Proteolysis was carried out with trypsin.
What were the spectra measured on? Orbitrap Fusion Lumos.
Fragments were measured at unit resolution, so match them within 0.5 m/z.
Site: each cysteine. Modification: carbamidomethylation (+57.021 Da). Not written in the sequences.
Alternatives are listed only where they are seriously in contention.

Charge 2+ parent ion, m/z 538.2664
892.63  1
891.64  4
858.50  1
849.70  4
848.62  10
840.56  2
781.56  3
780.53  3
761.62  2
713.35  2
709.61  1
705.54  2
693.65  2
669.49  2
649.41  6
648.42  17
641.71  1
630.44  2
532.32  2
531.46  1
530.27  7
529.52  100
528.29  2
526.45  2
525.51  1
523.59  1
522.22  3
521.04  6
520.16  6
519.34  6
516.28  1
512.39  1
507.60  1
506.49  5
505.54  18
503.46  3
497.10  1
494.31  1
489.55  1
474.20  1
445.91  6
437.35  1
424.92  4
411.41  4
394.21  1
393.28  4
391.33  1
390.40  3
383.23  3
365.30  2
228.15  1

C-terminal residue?
Lysine (K).

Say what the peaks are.
529.52 (parent-H2O^2+), 648.42 (y6), 848.62 (y8), 649.41 (y6 iso1), 519.34 (y5), 424.92 (y8^2+), 411.41 (b4-NH3), 849.70 (y8 iso1), 390.40 (y4), 669.49 (b6-NH3), 761.62 (y7), 630.44 (y6-H2O)

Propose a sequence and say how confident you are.
QVSIEEGDAK, confident

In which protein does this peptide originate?
Rab family GTPase (Rab6-1, D8RBQ4), residues 135 to 144.

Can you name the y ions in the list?
y4, y5, y6, y7 and y8.

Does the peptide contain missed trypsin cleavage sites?
Count: 0.

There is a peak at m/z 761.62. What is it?
You are looking at y7 at m/z 761.62, which corresponds to the last 7 residues (IEEGDAK), charge 1+.